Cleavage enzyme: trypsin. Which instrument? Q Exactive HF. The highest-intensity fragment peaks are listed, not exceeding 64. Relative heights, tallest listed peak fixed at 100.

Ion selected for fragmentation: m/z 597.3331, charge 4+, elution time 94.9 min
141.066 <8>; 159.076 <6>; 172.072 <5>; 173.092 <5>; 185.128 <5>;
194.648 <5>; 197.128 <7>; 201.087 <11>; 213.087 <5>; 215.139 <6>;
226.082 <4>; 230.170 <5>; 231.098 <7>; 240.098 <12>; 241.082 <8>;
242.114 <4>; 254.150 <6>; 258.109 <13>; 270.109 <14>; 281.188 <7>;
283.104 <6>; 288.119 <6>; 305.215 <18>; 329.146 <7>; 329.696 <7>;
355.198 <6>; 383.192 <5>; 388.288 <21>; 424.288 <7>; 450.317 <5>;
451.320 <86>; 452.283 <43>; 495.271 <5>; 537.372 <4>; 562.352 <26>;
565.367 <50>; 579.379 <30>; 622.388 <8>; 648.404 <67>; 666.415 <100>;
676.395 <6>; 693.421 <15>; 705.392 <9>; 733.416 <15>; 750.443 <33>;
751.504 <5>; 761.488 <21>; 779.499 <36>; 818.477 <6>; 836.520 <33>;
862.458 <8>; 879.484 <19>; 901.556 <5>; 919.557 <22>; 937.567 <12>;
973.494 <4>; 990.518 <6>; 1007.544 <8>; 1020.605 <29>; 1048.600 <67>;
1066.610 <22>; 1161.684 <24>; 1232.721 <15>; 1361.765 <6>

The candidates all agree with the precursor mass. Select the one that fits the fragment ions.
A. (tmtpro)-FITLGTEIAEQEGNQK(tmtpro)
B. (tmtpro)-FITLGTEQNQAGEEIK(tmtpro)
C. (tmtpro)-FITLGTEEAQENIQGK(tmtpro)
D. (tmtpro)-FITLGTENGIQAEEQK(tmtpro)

A. Number of matched b and y ions: 13 for A, 8 for B, 8 for C and 9 for D.

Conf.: 0.99
What each peak is:
141.066	internal GT-H2O
159.076	internal GT
172.072	internal GN
173.092	internal AE-CO
185.128	internal IA
197.128	internal IT-H2O
201.087	internal AE
213.087	internal TE-H2O
215.139	internal IT
231.098	internal TE
240.098	internal EQ-H2O
258.109	internal EQ
270.109	internal GTE-H2O
288.119	internal GTE
305.215	whole tag
329.146	internal AEQ
424.288	a1
451.320	y1
452.283	b1
495.271	y6-H2O 2+
537.372	a2
562.352	y2-NH3
565.367	b2
579.379	y2
648.404	b3-H2O
666.415	b3
676.395	y3-NH3
693.421	y3
733.416	y4-NH3
750.443	y4
751.504	a4
761.488	b4-H2O
779.499	b4
836.520	b5
862.458	y5-NH3
879.484	y5
919.557	b6-H2O
937.567	b6
990.518	y6-NH3
1007.544	y6
1048.600	b7-H2O
1066.610	b7
1161.684	b8-H2O
1232.721	b9-H2O
1361.765	b10-H2O